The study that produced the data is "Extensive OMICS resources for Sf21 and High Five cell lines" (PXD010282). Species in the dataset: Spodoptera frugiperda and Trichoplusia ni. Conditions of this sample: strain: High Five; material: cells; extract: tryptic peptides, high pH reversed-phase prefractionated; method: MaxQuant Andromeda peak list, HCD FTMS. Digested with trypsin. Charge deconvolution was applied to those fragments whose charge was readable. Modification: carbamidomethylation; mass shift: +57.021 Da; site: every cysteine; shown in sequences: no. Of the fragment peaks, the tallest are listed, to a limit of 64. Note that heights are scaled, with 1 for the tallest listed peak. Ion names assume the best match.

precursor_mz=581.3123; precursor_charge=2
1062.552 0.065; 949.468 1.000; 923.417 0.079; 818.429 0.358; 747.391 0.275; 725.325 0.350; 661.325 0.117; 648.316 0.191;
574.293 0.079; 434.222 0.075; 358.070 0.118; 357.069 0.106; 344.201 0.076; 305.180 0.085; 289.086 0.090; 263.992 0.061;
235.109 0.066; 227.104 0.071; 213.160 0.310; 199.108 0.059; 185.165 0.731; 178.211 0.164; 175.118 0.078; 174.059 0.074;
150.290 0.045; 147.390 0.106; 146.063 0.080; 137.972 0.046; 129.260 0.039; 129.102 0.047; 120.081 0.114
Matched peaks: 305.18 [y3 +TGK], 434.22 [y4 +E], 648.32 [y6 +DV], 747.39 [y7 +V], 818.43 [y8 +A], 949.47 [y9 +M], 1062.55 [y10 +I], 213.16 [b2 +VI], 344.20 [b3 +M], 129.10 [y1-H2O], 185.17 [a2]
Peptide matches:
  VIMAVDVETGK	0.99
Modifications: none; Elemental formula: C50H88N12O17S; Precursor error: -0.9 ppm; Intensity explained: 62%; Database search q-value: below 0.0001; Taxon: Trichoplusia ni; Order taken from the database: D6-V7, T9-K11